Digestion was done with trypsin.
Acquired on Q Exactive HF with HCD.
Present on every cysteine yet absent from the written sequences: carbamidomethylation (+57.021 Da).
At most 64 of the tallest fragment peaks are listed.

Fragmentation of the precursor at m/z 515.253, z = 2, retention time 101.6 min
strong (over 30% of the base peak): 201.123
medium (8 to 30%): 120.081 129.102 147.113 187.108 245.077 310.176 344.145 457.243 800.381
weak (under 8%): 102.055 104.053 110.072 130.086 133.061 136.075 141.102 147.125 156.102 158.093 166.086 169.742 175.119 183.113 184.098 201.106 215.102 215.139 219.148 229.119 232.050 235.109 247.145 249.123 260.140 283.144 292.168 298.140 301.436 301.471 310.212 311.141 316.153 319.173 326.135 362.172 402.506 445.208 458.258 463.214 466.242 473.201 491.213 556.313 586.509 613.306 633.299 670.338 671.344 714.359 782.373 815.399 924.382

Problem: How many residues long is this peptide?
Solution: Length: 9 residues.

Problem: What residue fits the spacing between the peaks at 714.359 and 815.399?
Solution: The gap comes to 101.040. The residue that fits is threonine (T), residue mass 101.048.

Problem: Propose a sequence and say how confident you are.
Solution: DVTTFFSGR
Match confidence: high
Next best: none

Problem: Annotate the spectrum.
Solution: 120.081 = Imm-F, 158.093 = y1-NH3, 175.119 = y1, 187.108 = a2, 215.102 = b2, 298.140 = b3-H2O, 316.153 = b3, 319.173 = y3, 466.242 = y4, 613.306 = y5, 714.359 = y6, 815.399 = y7
Looks chimeric with: DIEDVFYK (2+, m/z 514.75): 147.113 = y1, 229.119 = b2, 310.176 = y2, 457.243 = y3, 556.313 = y4, 671.344 = y5, 800.381 = y6